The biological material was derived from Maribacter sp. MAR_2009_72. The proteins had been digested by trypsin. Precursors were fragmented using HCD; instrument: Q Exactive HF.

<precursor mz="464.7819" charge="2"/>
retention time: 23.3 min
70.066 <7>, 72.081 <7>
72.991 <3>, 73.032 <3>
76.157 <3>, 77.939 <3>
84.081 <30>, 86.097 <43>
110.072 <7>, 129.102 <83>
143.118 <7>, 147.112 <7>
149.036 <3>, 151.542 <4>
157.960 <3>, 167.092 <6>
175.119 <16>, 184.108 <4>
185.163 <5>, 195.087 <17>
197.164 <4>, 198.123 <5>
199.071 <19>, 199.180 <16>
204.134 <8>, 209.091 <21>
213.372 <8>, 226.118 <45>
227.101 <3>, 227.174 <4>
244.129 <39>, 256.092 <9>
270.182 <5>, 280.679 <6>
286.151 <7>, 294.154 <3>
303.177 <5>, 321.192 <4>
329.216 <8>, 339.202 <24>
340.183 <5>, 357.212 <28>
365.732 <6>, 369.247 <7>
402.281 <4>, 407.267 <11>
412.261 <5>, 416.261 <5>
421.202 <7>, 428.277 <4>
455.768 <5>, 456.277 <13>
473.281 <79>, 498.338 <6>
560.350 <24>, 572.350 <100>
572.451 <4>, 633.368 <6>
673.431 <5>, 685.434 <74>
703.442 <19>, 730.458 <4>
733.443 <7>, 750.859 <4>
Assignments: 72.081 (immonium V) | 84.081 (immonium K-NH3) | 86.097 (immonium L/I) | 175.119 (y1) | 226.118 (b2-H2O) | 227.101 (b2-NH3) | 244.129 (b2) | 270.182 (internal LVG) | 286.151 (y2-NH3) | 303.177 (y2) | 329.216 (a3) | 339.202 (b3-H2O) | 340.183 (b3-NH3) | 357.212 (b3) | 407.267 (y7(2+)) | 416.261 (y3) | 456.277 (b4) | 473.281 (y4) | 572.350 (y5) | 685.434 (y6)
Peptide call: DKLVGIQR, 99%
Mods: none
Molecular formula: C40H73N13O12
Theoretical neutral mass: 927.5502 Da
Precursor error: -1.0 ppm
Residues whose order the peaks leave open: none